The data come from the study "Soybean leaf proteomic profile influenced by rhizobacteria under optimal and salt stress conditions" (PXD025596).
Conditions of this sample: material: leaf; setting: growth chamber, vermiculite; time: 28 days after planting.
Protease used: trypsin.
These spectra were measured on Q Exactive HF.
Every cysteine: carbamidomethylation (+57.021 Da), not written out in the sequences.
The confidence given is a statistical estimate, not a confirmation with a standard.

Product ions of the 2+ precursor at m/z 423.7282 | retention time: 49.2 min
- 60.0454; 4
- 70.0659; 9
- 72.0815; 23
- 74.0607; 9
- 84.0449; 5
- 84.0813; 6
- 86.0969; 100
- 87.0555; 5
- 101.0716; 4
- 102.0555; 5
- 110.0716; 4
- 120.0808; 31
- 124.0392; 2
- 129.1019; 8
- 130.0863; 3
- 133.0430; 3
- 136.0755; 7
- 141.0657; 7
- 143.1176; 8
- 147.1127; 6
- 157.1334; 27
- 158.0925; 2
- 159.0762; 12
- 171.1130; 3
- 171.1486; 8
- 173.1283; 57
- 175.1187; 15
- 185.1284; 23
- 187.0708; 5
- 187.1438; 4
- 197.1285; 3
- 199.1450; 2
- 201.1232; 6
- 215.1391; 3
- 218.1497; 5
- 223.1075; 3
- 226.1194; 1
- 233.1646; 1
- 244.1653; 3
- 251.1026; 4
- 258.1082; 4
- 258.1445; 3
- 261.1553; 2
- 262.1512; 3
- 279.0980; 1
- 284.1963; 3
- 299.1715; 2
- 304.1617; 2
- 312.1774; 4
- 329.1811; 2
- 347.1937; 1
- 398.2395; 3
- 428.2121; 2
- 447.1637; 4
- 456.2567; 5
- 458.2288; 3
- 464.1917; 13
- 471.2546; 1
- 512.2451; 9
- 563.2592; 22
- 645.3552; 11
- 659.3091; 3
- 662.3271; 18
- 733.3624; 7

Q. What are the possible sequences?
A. LAVVCER
Estimated probability: 0.99

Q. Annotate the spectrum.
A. Imm-V 72.0815 | Imm-E-H2O 84.0449 | Imm-L/I 86.0969 | Imm-E 102.0555 | Imm-C(cam) 133.0430 | internal AV-CO 143.1176 | a2 157.1334 | y1-NH3 158.0925 | internal AV 171.1130 | internal VV-CO 171.1486 | y1 175.1187 | b2 185.1284 | internal VV 199.1450 | b3 284.1963 | y2 304.1617 | y3-NH3 447.1637 | y3 464.1917 | y4 563.2592 | y5 662.3271 | y6 733.3624

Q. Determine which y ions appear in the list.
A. y1, y2, y3, y4, y5 and y6.

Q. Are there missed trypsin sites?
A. None were missed.

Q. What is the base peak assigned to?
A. For m/z 86.0969, the assignment is Imm-L/I: the immonium ion of leucine or isoleucine.

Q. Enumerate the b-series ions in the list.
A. b2 and b3.